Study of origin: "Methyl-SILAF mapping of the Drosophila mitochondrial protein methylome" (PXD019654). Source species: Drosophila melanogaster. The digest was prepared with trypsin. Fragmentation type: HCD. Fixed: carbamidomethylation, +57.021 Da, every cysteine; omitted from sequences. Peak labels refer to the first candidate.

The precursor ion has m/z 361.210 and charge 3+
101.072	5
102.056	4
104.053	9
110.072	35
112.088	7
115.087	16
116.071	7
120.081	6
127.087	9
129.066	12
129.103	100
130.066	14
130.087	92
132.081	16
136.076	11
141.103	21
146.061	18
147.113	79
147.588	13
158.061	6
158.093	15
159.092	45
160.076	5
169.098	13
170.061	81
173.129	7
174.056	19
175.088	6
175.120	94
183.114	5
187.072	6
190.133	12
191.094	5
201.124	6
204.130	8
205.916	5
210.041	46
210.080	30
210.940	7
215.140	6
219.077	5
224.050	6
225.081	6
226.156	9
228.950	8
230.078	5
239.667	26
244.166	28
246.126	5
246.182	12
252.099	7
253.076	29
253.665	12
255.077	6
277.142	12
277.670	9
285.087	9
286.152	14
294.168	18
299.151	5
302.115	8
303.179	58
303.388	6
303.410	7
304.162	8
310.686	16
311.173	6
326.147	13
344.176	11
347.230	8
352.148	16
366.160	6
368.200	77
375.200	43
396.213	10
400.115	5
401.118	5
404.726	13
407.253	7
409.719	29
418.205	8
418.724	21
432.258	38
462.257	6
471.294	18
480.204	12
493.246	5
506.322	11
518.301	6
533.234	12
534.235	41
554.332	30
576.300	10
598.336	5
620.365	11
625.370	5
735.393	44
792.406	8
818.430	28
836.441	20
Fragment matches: 147.113: y1 +K, 246.182: y2 +V, 347.230: y3 +T, 462.257: y4 +D, 576.300: y5 +N, 294.168: b2 +HR, 147.588: b2^2, 407.253: b3 +L, 204.130: b3^2, 506.322: b4 +V, 253.665: b4^2, 620.365: b5 +N, 310.686: b5^2, 735.393: b6 +D, 368.200: b6^2, 836.441: b7 +T, 418.724: b7^2, 129.103: y1-H2O, 130.087: y1-NH3, 277.142: b2-NH3, 818.430: b7-H2O, 409.719: b7-H2O^2, 110.072: immonium H, 112.088: immonium R-NH3
Assignment: HRLVNDTVK
Reliability: very high
Theoretical neutral mass: 1080.6040 Da; Intensity explained: 37%; Bonds covered: 7 of 8; Observed mass: 1080.608 Da; Order not fixed by the main ion series: H1-R2